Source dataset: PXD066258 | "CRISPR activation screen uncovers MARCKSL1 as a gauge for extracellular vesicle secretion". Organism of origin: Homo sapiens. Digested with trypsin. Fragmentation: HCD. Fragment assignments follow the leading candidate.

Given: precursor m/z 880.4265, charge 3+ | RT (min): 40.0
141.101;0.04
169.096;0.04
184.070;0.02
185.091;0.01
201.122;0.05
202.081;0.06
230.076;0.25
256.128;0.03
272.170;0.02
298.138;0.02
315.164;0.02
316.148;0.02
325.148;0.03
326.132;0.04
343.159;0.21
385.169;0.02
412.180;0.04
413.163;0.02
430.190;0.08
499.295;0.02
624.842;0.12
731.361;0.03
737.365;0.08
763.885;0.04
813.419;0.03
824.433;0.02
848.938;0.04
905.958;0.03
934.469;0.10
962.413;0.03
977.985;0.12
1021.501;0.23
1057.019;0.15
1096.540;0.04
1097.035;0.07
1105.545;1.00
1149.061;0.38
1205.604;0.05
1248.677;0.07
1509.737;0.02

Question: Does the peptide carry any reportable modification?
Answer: No modifications to list.

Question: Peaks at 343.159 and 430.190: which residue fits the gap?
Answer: For a gap of 87.031, the match is serine (S), with residue mass 87.032.

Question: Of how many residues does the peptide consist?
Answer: Number of residues: 24.

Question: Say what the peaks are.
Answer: PA-CO internal at 141.10, PA internal at 169.10, SP internal at 185.09, LS internal at 201.12, a2 at 202.08, b2 at 230.08, SPA internal at 256.13, y2 at 272.17, DLS-H2O internal at 298.14, a3 at 315.16, DLS internal at 316.15, b3-H2O at 325.15, b3-NH3 at 326.13, b3 at 343.16, b4-H2O at 412.18, b4-NH3 at 413.16, b4 at 430.19, y4 at 499.30, y10++ at 624.84, y12++ at 763.89, y13++ at 813.42, y7-NH3 at 824.43, y14++ at 848.94, y15++ at 905.96, y16++ at 934.47, y17++ at 977.99, y18++ at 1021.50, y19++ at 1057.02, y20-H2O++ at 1096.54, y20-NH3++ at 1097.04, y20++ at 1105.55, y21++ at 1149.06, y22++ at 1205.60, y10 at 1248.68, y12-NH3 at 1509.74

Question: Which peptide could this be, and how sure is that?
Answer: NDLSPASSGNAVYDFFIGRELNPR
Confidence: 99%

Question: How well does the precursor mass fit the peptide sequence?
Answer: The error is -7.5 ppm relative to the theoretical m/z of 880.4331.

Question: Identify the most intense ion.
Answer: Peak at m/z 1105.545, assigned y20++: the last 20 residues (PASSGNAVYDFFIGRELNPR), charge 2+.

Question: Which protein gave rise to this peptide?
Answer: Delta(14)-sterol reductase LBR (LBR, Q14739), residues 354 to 377.